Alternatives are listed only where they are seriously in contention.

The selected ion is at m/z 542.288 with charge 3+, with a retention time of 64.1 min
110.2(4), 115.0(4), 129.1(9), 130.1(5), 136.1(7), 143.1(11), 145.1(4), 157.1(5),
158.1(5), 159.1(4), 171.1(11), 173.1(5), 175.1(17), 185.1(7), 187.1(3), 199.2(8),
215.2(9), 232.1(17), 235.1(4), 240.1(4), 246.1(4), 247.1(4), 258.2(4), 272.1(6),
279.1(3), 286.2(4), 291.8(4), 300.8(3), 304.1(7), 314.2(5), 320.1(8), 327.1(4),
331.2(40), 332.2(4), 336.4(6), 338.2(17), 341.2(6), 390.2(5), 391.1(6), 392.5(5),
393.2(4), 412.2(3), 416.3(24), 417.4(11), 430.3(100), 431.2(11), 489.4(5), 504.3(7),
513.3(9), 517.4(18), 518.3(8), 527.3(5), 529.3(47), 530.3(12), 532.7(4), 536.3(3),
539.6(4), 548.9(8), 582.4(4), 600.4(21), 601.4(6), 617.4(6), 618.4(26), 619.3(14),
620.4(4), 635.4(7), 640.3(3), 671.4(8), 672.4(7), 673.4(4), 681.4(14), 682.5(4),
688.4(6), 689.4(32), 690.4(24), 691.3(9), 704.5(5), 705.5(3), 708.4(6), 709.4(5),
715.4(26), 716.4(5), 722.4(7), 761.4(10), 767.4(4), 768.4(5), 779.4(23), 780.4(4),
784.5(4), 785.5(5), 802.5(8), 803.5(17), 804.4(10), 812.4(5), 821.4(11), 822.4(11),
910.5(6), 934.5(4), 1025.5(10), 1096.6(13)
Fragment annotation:
158.1: y1-NH3
173.1: a2
175.1: y1
232.1: y2
314.2: y3-NH3
320.1: b3-H2O
331.2: y3
338.2: b3
390.2: b8++
430.3: y4
431.2: y4 iso1
513.3: b10++
529.3: y5
530.3: y5 iso1
548.9: b11++
582.4: y6-H2O
600.4: y6
601.4: y6 iso1
635.4: b6
715.4: y7
716.4: y7 iso1
722.4: b7
761.4: b8-H2O
779.4: b8
780.4: b8 iso1
910.5: b9
1025.5: b10
1096.6: b11
Proposed peptide: SIHPSLSGMDAVVVGR
ID confidence: 99%
PTMs: none; Elemental formula: C69H117N21O22S; Calculated mass: 1623.8403 Da; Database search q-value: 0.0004; From protein: Bifunctional protein FolD (folD, A0A147I6B4); Position in protein: 153-168; Measured neutral mass: 1623.842 Da; Order taken from the database: S1-H3, P4-L6

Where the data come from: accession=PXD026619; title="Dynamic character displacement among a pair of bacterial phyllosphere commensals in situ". Species in the dataset: Rhizobium sp. Leaf68 and Sphingomonas sp. Leaf257. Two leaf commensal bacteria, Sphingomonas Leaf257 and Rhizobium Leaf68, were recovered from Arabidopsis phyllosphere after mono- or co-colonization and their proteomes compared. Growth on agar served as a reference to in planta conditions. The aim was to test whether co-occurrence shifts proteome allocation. Proteins were proteolysed with trypsin. The instrument in this experiment was Orbitrap Fusion; ions were fragmented by HCD. MS2 resolution: low (0.5 m/z tolerance).